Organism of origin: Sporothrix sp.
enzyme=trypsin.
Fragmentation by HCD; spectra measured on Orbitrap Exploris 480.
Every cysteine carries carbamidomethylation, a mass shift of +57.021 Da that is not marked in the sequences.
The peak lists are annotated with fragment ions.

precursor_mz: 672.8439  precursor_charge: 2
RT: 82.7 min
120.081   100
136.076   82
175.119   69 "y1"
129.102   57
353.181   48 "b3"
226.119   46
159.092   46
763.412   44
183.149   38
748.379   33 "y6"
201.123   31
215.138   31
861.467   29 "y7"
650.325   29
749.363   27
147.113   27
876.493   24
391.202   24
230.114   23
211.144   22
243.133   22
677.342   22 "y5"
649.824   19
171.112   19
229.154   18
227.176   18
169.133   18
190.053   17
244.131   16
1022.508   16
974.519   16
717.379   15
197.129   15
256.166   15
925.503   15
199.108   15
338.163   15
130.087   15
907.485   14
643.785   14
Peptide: (pyro)-QQLMLATQLCR
Probability correct: 98%
Monoisotopic mass: 1343.6690 Da | Mass error: +3.2 ppm | Matched intensity: 17% | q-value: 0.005 | Neutral mass: 1343.673 Da